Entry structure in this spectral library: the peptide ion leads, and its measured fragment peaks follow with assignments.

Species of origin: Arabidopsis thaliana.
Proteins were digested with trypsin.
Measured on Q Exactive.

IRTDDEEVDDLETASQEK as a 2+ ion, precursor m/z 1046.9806
```
- 147.11,6 (y1)
- 169.77,6
- 253.17,6 (b2-NH3)
- 256.13,8
- 258.15,9 (y2-H2O)
- 270.19,6 (b2)
- 276.16,19 (y2)
- 386.20,11 (y3-H2O)
- 387.19,7 (y3-NH3)
- 404.22,7 (y3)
- 471.19,4
- 486.27,21 (b4)
- 491.25,32 (y4)
- 562.29,22 (y5)
- 595.25,5
- 601.29,46 (b5)
- 663.33,27 (y6)
- 695.28,5
- 730.35,10 (b6)
- 792.37,11 (y7)
- 813.89,7
- 845.38,8 (b15(2+))
- 859.38,13 (b7)
- 870.55,10
- 905.46,32 (y8)
- 958.45,12 (b8)
- 967.50,15
- 974.42,8
- 1020.49,23 (y9)
- 1029.47,10
- 1037.97,100 (precursor-H2O(2+))
- 1073.47,30 (b9)
- 1135.51,7 (y10)
- 1188.50,58 (b10)
- 1292.59,7
- 1301.60,15 (b11)
- 1430.63,50 (b12)
- 1492.66,21 (y13)
- 1602.72,22 (b14)
- 1817.83,16 (b16)
```
Estimated probability: 99%